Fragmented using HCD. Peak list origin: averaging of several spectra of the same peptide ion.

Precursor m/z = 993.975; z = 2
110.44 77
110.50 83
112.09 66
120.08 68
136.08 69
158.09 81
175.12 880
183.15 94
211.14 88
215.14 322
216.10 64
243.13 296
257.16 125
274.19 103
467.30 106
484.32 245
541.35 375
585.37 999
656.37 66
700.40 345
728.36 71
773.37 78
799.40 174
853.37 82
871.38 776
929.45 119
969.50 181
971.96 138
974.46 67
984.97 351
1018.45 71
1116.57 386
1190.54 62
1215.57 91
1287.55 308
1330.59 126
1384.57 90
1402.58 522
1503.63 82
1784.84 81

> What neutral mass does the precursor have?
The m/z less the proton mass (1.00728), all multiplied by 2, is 1985.935 Da.

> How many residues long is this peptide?
It contains 17 residues.

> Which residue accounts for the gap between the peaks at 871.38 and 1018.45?
Between the peaks lies a gap of 147.07, matching phenylalanine (F), for which the residue mass is 147.07.

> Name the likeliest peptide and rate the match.
ELLSQYDFPGDDTPIVR with a sodium ion in place of a proton (+21.982 Da); the site is not settled (near certain)

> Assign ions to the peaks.
585.37 -> y5; 175.12 -> y1; 871.38 -> b7; 1402.58 -> b12; 1116.57 -> y10; 984.97 -> precursor-18^2; 700.40 -> y6; 215.14 -> a2; 1287.55 -> b11; 243.13 -> b2; 484.32 -> y4; 969.50 -> y9; 257.16 -> y2-17; 929.45 -> y16^2; 467.30 -> y4-17; 274.19 -> y2; 183.15 -> int PI-28; 1384.57 -> b12-18; 211.14 -> int PI; 1503.63 -> b13; 853.37 -> b7-18; 158.09 -> y1-17; 1018.45 -> b8; 136.08 -> immonium Y; 120.08 -> immonium F; 112.09 -> immonium R-17; 216.10 -> int SQ

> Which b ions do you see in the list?
b2, b7, b8, b11, b12 and b13.

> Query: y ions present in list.
y1, y2, y4, y5, y6, y9, y10 and y16.